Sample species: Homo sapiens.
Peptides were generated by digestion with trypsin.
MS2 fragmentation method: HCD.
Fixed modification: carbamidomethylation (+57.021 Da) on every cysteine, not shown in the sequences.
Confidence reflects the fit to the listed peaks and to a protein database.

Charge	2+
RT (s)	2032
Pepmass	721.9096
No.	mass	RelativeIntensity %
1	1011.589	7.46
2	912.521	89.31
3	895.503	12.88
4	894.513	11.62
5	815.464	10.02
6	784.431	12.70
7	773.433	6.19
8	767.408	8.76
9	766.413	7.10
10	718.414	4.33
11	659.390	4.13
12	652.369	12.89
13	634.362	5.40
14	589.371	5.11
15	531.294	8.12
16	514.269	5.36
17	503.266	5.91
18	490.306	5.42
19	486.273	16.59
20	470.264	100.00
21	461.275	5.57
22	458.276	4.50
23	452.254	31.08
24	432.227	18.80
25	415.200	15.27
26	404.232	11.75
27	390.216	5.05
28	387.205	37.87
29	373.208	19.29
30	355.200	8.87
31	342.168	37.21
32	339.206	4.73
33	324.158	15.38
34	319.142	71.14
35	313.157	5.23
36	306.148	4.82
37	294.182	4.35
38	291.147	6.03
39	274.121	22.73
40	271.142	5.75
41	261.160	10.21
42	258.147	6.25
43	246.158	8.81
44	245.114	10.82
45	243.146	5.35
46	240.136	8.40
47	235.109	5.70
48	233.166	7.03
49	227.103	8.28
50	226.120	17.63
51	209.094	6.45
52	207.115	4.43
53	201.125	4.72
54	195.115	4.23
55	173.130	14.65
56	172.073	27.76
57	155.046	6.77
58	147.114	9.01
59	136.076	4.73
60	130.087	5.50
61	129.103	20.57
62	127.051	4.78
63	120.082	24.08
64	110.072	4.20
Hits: {"GNFLVPPEKSINK": "99%"}
PTMs: none
Monoisotopic mass: 1441.7929 Da
Precursor error: +8.1 ppm
Intensity explained: 50%
Organism: Homo sapiens
Order taken from the database: G1-N2, S10-I11
Ions assigned:
mz,ion
120.08,immonium F
129.10,y1-H2O
130.09,y1-NH3
147.11,y1
155.05,b2-NH3
172.07,b2
243.15,y2-H2O
261.16,y2
291.15,a3
294.18,internal VPP
306.15,internal PPE-H2O
319.14,b3
324.16,internal PPE
355.20,internal PEK
404.23,a4
415.20,b4-NH3
432.23,b4
452.25,internal PPEK
461.28,y4
514.27,b5-NH3
531.29,b5
589.37,y5
652.37,internal PPEKSI
718.41,y6
815.46,y7
894.51,y8-H2O
912.52,y8
1011.59,y9